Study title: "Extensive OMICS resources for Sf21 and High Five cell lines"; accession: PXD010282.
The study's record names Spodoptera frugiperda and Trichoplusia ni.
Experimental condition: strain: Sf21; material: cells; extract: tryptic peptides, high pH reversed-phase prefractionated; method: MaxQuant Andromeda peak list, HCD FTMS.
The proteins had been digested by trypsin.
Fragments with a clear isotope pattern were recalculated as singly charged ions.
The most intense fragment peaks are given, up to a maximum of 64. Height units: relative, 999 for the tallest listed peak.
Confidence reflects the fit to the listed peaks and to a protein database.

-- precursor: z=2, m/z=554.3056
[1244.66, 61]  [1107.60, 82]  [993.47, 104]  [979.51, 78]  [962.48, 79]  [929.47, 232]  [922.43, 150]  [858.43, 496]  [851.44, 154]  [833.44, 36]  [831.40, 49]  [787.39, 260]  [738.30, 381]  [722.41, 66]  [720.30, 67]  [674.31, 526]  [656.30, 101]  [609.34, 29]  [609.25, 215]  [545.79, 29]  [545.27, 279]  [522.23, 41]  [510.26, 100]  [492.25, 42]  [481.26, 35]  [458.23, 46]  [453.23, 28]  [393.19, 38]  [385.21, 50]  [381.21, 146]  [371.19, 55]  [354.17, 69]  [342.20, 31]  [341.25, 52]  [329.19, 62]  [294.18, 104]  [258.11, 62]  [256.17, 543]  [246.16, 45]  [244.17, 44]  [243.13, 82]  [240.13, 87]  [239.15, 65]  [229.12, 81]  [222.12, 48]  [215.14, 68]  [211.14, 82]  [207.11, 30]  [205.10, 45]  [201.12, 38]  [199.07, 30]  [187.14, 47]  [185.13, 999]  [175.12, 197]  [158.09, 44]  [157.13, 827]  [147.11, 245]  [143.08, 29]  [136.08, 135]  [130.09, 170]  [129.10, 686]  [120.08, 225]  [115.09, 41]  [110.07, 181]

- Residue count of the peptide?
  A total of 9 residues.

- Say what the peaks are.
  147.11 = y1 +K, 294.18 = y2 +F, 381.21 = y3 +S, 510.26 = y4 +E, 722.41 = y6 +IV, 979.51 = y8 +QE, 129.10 = y1-H2O, 130.09 = y1-NH3, 492.25 = y4-H2O, 833.44 = y7-H2O, 962.48 = y8-NH3, 239.15 = b2-H2O, 240.13 = b2-NH3, 545.79 = precursor-NH3^2, 1107.60 = precursor, 120.08 = imm. F

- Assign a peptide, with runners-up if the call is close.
  KQEIVESFK
P(correct): 99%